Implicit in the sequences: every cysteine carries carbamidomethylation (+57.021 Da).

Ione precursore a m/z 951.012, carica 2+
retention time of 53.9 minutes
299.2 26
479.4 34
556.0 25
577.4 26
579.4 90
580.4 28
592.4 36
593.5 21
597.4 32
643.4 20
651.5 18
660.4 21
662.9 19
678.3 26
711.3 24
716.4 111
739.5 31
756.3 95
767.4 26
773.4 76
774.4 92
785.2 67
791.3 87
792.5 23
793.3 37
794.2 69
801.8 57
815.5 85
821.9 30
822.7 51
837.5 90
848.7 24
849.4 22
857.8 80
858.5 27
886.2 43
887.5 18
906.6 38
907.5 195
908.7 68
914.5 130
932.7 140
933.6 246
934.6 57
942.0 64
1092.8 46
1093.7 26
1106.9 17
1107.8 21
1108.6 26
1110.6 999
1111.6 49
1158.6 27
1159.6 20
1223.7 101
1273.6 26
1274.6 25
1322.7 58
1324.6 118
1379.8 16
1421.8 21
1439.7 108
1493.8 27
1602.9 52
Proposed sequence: NLAYDTLPVVVHGNGPTK[Label:13C(6)]
Estimated probability: 99%
Also possible: none close
Formula: C79[13C]6H135N23O26
Monoisotopic mass: 1900.0150 Da
Backbone bonds with an ion: 12 of 17
Observed mass: 1900.009 Da
Ion assignments: 299.2 b3; 556.0 y11^2+; 577.4 b5; 579.4 y6; 580.4 y6 13C; 660.4 b6-H2O; 678.3 b6; 716.4 y7; 773.4 b7-H2O; 774.4 b7-NH3; 791.3 b7; 815.5 y8; 837.5 y16^2+; 914.5 y9; 942.0 precursor-H2O^2+; 1110.6 y11; 1111.6 y11 13C; 1223.7 y12; 1322.7 b12; 1324.6 y13; 1379.8 b13; 1421.8 y14-H2O; 1439.7 y14; 1493.8 b14; 1602.9 y15

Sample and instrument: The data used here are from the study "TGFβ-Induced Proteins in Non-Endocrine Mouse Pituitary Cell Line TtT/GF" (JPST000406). In terms of species, the sample is from Mus musculus. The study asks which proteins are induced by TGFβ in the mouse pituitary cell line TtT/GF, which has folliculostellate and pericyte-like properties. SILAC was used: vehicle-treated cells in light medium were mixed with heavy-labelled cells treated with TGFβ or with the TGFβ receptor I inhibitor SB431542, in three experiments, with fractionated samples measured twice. Sample conditions: strain: TtT/GF; material: cultured cells; silac mix: vehicle (light) and TGFβ (heavy); fraction: fraction 13. Proteolysis was carried out with trypsin. Instrument of acquisition: LTQ Orbitrap. Fragment masses are of low resolution, good to about 0.5 m/z.